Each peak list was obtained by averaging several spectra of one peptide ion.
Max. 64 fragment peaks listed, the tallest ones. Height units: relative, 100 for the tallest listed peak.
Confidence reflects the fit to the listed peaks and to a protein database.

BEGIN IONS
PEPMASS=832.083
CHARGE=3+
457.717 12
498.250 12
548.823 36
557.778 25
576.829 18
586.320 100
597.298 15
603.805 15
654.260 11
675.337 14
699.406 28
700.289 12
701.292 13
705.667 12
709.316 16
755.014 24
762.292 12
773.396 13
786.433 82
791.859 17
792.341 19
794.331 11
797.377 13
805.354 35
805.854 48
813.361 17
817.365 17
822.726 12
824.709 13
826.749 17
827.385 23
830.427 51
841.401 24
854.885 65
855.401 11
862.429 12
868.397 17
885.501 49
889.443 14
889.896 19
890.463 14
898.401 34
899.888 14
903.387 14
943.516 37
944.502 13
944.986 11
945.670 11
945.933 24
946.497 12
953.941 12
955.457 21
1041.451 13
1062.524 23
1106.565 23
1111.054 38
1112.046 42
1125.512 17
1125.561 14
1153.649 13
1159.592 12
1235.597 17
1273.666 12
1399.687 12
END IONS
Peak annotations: 576.83 [y12++] | 586.32 [y6+] | 699.41 [y7+] | 700.29 [b12++] | 786.43 [y8+] | 805.35 [b14++] | 805.85 [b14++ isotope] | 854.89 [b15++] | 855.40 [b15++ isotope] | 885.50 [y9+] | 889.44 [y17++] | 889.90 [b16-NH3++] | 898.40 [b16++] | 903.39 [b7+] | 945.93 [b17-H2O++] | 1111.05 [y21++]
Call: C(cam)LNSELWHAC(cam)AGPLVSLPAVGSR - 0.90
PTMs: carbamidomethylation on C1 and carbamidomethylation on C10; Monoisotopic mass: 2493.2257 Da

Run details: Material from Zea mays was analysed. Peptide fragmentation: CID.